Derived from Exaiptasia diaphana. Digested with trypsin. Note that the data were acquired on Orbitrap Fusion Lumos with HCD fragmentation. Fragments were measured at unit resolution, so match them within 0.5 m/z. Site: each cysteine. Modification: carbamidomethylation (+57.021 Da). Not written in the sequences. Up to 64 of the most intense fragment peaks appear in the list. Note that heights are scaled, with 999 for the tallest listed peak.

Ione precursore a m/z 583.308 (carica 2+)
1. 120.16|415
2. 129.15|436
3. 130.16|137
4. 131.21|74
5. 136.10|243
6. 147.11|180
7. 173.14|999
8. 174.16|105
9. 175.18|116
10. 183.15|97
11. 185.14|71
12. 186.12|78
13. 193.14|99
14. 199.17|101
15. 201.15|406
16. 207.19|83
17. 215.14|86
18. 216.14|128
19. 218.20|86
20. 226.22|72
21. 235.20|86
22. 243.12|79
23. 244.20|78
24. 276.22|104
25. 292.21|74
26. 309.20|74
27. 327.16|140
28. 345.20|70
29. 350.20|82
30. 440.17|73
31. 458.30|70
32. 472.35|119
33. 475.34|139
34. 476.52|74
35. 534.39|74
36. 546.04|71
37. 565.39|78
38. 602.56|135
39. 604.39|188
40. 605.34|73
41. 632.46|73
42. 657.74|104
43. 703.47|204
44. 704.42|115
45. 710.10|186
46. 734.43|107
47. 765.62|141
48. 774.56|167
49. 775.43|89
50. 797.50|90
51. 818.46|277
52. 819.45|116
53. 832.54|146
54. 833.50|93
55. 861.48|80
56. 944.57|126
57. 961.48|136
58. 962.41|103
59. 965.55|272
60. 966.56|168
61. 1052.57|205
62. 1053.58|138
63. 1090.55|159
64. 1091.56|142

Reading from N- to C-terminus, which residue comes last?
Lysine [K].

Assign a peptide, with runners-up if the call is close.
- LSFDVEGSIAK - very high, 99%

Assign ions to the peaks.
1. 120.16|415 imm. F
2. 129.15|436 y1-H2O
3. 130.16|137 unknown
4. 131.21|74 unknown
5. 136.10|243 unknown
6. 147.11|180 y1
7. 173.14|999 a2
8. 174.16|105 unknown
9. 175.18|116 unknown
10. 183.15|97 b2-H2O
11. 185.14|71 unknown
12. 186.12|78 unknown
13. 193.14|99 unknown
14. 199.17|101 unknown
15. 201.15|406 b2
16. 207.19|83 unknown
17. 215.14|86 unknown
18. 216.14|128 unknown
19. 218.20|86 y2
20. 226.22|72 unknown
21. 235.20|86 unknown
22. 243.12|79 unknown
23. 244.20|78 unknown
24. 276.22|104 unknown
25. 292.21|74 unknown
26. 309.20|74 unknown
27. 327.16|140 unknown
28. 345.20|70 unknown
29. 350.20|82 unknown
30. 440.17|73 unknown
31. 458.30|70 y5-NH3
32. 472.35|119 unknown
33. 475.34|139 y5
34. 476.52|74 unknown
35. 534.39|74 a5
36. 546.04|71 unknown
37. 565.39|78 unknown
38. 602.56|135 unknown
39. 604.39|188 y6
40. 605.34|73 y6 iso1
41. 632.46|73 unknown
42. 657.74|104 unknown
43. 703.47|204 y7
44. 704.42|115 y7 iso1
45. 710.10|186 unknown
46. 734.43|107 unknown
47. 765.62|141 unknown
48. 774.56|167 unknown
49. 775.43|89 unknown
50. 797.50|90 unknown
51. 818.46|277 y8
52. 819.45|116 y8 iso1
53. 832.54|146 unknown
54. 833.50|93 unknown
55. 861.48|80 unknown
56. 944.57|126 unknown
57. 961.48|136 unknown
58. 962.41|103 unknown
59. 965.55|272 y9
60. 966.56|168 y9 iso1
61. 1052.57|205 y10
62. 1053.58|138 y10 iso1
63. 1090.55|159 unknown
64. 1091.56|142 unknown

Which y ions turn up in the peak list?
y1, y2, y5, y6, y7, y8, y9 and y10.

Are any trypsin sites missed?
There are none.

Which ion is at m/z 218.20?
The peak at m/z 218.20 is the ion y2, which here means the last 2 residues (AK), charge 1+.

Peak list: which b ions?
b2.